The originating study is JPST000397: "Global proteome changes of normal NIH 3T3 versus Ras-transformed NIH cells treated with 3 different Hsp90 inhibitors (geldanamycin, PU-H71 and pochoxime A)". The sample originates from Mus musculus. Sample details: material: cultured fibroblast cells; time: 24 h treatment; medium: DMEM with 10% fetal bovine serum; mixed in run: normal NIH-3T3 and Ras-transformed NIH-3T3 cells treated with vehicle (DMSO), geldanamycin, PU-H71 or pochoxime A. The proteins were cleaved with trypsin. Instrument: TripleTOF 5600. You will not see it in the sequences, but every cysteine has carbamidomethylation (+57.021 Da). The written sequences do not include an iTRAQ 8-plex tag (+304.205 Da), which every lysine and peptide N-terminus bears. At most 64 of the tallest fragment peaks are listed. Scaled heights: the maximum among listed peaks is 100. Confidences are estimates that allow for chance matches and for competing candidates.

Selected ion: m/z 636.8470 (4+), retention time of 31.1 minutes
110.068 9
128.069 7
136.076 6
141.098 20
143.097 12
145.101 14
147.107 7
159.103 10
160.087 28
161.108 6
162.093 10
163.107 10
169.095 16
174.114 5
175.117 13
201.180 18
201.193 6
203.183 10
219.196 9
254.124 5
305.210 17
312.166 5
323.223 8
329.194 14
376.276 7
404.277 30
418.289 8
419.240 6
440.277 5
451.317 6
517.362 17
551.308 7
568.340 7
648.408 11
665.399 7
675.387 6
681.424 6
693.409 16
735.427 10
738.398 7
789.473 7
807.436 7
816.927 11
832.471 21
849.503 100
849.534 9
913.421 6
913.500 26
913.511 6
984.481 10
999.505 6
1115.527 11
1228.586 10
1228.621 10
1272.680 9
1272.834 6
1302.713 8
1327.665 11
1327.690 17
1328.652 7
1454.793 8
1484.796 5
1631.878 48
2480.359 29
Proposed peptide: VLMATNRPDTLDPALM[Oxidation]RPGR (0.90)
Formula: C101[13C]7H186N33[15N]O32S2 | Precursor error: -1.2 ppm | Explained intensity: 38% | Backbone bonds with an ion: 7 of 19 | Protein: 26S proteasome regulatory subunit 7 (Psmc2, P46471) | Location: 317-336 | Taxon: Mus musculus
What each peak is: y1 +R = 175.117, y3 +PG = 329.194, y8 = 913.500, b1 +V = 404.277, b2 +L = 517.362, b3 +M = 648.408, b9 = 1302.713, b12 +TLD = 1631.878, y3-NH3 = 312.166, y8-CH4SO = 849.503, b12-H2O²⁺ = 807.436, parent²⁺ = 1272.680, tag ion = 305.210